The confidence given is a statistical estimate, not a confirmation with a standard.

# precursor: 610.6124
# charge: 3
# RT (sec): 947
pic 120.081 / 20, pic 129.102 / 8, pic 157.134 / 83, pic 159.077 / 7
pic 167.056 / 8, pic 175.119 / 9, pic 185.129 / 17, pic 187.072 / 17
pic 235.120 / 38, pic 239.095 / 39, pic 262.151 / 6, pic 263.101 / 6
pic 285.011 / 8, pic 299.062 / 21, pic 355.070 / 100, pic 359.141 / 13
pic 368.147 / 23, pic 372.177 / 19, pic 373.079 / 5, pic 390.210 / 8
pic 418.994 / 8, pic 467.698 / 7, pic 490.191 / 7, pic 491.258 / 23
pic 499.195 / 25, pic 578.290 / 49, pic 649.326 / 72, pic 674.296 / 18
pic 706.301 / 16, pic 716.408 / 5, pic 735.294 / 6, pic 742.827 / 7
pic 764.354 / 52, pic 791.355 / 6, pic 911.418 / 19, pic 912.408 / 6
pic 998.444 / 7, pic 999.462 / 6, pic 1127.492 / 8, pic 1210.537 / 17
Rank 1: ALPHHM[+15.9949]ESFDASTQSR
Reliability: 98%
Not ruled out: -
Chemical formula: C76H116N24O27S
Monoisotopic mass: 1828.8162 Da
Mass error: -0.5 ppm
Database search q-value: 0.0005
Precursor neutral mass: 1828.815 Da
Cleavage: one end was not made by the enzyme
Order not shown by the fragments: A1-L2, P3-H4, H5-M6, E7-S8
Ions assigned: 120.081 is immonium F, 157.134 is a2, 159.077 is int(AS), 175.119 is y1, 185.129 is b2, 187.072 is int(DA), 235.120 is int(PH), 262.151 is y2, 263.101 is int(FD), 372.177 is int(PHH), 390.210 is y3, 491.258 is y4, 578.290 is y5, 649.326 is y6, 674.296 is y12-CH4SO²⁺, 706.301 is y12²⁺, 764.354 is y7, 911.418 is y8, 1127.492 is y10, 1210.537 is y11-CH4SO

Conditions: The peptides result from digestion with trypsin. Recorded on Q Exactive.